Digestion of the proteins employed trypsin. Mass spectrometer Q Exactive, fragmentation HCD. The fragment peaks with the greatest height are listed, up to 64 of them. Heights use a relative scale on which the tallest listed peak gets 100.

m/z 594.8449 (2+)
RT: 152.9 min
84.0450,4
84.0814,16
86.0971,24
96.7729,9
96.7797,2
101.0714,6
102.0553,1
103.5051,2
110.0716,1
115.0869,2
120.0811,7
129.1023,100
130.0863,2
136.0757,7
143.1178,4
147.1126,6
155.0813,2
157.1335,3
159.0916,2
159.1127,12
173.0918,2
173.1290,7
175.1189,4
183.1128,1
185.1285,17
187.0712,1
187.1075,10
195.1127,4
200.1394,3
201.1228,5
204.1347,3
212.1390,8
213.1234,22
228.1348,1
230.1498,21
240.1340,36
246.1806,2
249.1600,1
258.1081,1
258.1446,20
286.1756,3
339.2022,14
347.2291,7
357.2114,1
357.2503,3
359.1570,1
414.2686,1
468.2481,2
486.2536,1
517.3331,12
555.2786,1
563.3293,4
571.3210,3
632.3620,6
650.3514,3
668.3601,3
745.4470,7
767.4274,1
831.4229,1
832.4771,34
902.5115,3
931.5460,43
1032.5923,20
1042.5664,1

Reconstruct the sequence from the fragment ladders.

The precursor's neutral mass is 1187.675 Da, given m/z 594.8449 and charge 2+.

Series: y; read from: C-terminus; start: water plus a proton (19.018):
y1 147.1126: +128.0948 = K
y2 246.1806: +99.0680 = V
y3 347.2291: +101.0485 = T
y5 517.3331: +170.1040 = a gap, perhaps A + V, or G + L/I
y6 632.3620: +115.0289 = D
y7 745.4470: +113.0850 = L/I
y8 832.4771: +87.0301 = S
y9 931.5460: +99.0689 = V
y10 1032.5923: +101.0463 = T
Last y ion to whole peptide (MH+): 156.09 = V with the terminal +57.02

b ions in order from the N-terminus, measured from a proton (1.007):
b2 258.1446: +257.1373 = a gap, perhaps E + K, or R + T
b3 357.2114: +99.0668 = V

So far the sequence reads [+57.0215]-VTVSLD{170.1040}TVK, with masses in place of the unread parts. Each L may be isoleucine.

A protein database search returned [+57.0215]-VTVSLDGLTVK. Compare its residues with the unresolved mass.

170.1040 Da is GL, whose residues add up to 170.106.
The whole peptide comes to 1187.676 Da, against 1187.675 measured.

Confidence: 85%
Identified fragments: 84.0814 [Imm-K-NH3]; 86.0971 [Imm-L/I]; 129.1023 [a1]; 130.0863 [y1-NH3]; 147.1126 [y1]; 159.1127 [internal VS-CO]; 173.1290 [internal TV-CO]; 183.1128 [internal TV-H2O]; 187.1075 [internal VS]; 201.1228 [internal TV]; 230.1498 [a2]; 240.1340 [b2-H2O]; 246.1806 [y2]; 258.1446 [b2]; 339.2022 [b3-H2O]; 347.2291 [y3]; 357.2114 [b3]; 517.3331 [y5]; 632.3620 [y6]; 745.4470 [y7]; 832.4771 [y8]; 931.5460 [y9]; 1032.5923 [y10]